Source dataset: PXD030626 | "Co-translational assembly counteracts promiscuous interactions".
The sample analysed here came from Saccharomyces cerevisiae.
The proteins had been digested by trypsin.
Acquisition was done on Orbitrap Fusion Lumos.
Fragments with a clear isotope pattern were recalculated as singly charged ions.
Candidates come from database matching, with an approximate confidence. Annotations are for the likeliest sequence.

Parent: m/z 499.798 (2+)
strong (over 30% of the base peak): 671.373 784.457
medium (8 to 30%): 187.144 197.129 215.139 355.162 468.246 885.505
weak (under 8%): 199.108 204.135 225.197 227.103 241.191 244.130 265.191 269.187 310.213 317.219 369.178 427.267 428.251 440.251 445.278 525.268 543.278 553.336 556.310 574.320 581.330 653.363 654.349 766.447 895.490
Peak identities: 204.14 [y2 +GK], 317.22 [y3 +L], 445.28 [y4 +Q], 574.32 [y5 +E], 671.37 [y6 +P], 784.46 [y7 +L], 885.51 [y8 +T], 215.14 [b2 +IT], 427.27 [y4-H2O], 428.25 [y4-NH3], 556.31 [y5-H2O], 653.36 [y6-H2O], 654.35 [y6-NH3], 766.45 [y7-H2O], 197.13 [b2-H2O], 310.21 [b3-H2O], 187.14 [a2], 199.11 [PE-CO internal], 227.10 [PE internal], 355.16 [PEQ internal], 468.25 [LPEQ internal], 525.27 [PEQLG internal]
Matches: {"ITLPEQLGK": "confident"}
Modifications: none
Intensity explained: 93%
Protein match: Nucleoporin NUP82 (NUP82, P40368)
Protein positions: 364-372
Termini: one end was not made by the enzyme
Order not shown by the fragments: G8-K9